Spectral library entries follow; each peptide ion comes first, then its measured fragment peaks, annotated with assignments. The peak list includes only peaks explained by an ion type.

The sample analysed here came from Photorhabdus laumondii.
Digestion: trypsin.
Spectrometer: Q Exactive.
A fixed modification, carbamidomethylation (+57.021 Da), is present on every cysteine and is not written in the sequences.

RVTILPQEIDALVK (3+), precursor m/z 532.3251
[120.081,1083] "b2-NH3^2"
[129.103,880] "y1-H2O"
[130.086,587] "y1-NH3"
[147.113,1216] "y1"
[198.124,542] "PQ-CO internal"
[226.119,2427] "PQ internal"
[246.182,844] "y2"
[300.155,807] "IDA internal"
[355.161,1373] "PQE internal"
[357.224,756] "b3"
[429.198,604] "EIDA internal"
[430.302,896] "y4"
[442.314,1693] "a4"
[470.309,6216] "b4"
[498.275,1471] "y9-NH3^2"
[506.788,2959] "y9^2"
[545.332,1267] "y5"
[555.398,3508] "a5"
[583.393,10000] "b5"
[654.309,436] "PQEIDA internal"
[658.414,1543] "y6"
[787.456,2681] "y7"
[808.503,495] "b7"
[898.490,848] "y8-NH3"
[915.514,897] "y8"
[1012.568,1573] "y9"
Probability: 0.99

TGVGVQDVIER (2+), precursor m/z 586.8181
[84.045,729] "imm. E-H2O"
[86.097,930] "imm. L/I"
[101.072,1863] "imm. Q"
[129.103,1552] "GV-CO internal"
[131.082,1954] "a2"
[157.097,822] "GV internal"
[159.077,4502] "b2"
[175.120,1509] "y1"
[214.119,422] "GVG internal"
[240.134,437] "b3-H2O"
[258.145,1912] "b3"
[287.135,659] "y2-NH3"
[297.155,842] "b4-H2O"
[304.162,733] "y2"
[315.167,1781] "b4"
[386.240,1356] "a5"
[396.224,433] "b5-H2O"
[414.236,506] "b5"
[417.246,1279] "y3"
[507.784,461] "y9^2"
[516.316,1871] "y4"
[577.812,810] "precursor-H2O^2"
[631.342,2839] "y5"
[742.373,924] "y6-NH3"
[759.400,6343] "y6"
[858.470,1714] "y7"
[898.465,458] "y8-NH3"
[915.491,10000] "y8"
[998.512,560] "b10"
[1014.568,592] "y9"
Probability: 0.99